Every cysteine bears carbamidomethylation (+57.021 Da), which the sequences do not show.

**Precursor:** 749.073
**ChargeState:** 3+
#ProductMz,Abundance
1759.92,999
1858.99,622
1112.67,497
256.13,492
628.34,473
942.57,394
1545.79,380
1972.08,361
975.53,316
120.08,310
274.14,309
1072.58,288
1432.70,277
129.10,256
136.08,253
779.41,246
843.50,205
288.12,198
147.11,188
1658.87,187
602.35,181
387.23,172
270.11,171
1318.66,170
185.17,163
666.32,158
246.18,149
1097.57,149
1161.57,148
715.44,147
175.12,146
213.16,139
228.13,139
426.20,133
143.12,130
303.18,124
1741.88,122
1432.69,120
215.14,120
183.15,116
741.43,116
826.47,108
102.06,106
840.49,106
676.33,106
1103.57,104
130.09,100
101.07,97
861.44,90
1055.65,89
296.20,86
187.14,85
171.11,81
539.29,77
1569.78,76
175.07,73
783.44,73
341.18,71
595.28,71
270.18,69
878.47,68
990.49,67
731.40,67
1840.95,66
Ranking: {"SSVLVTLLNSQLENTRDEVK": "99%"}
Chemical formula: C95H165N27O35; Share of listed intensity explained: 52%; Backbone bonds with an ion: 13 of 19; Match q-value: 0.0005; Protein: Uncharacterized protein (Tb11.01.2310, Q383M5); Location: 250-269
Labelled peaks:
y15 1759.92
y16 1858.99
b3-H2O 256.13
y5-H2O 628.34
y13 1545.79
y17 1972.08
b3 274.14
y12 1432.70
y1-H2O 129.10
y1 147.11
y14 1658.87
b4 387.23
y11 1318.66
int VL-CO 185.17
y2 246.18
int VL 213.16
int LN 228.13
int TL 215.14
imm. E 102.06
y9 1103.57
y1-NH3 130.09
imm. Q 101.07
y7 861.44
int TL-CO 187.14
b2 175.07
y8 990.49

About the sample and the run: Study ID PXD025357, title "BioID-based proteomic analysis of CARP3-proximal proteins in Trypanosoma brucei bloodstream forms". organism=Trypanosoma brucei. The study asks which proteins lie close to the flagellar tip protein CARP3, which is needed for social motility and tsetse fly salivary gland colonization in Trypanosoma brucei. Recorded for this sample: material: cells; time: bloodstream form. The enzyme used for digestion was trypsin. Instrument used: Q Exactive. These are deconvoluted peaks, so an ion of higher charge, the precursor included, can appear at its 1+ m/z.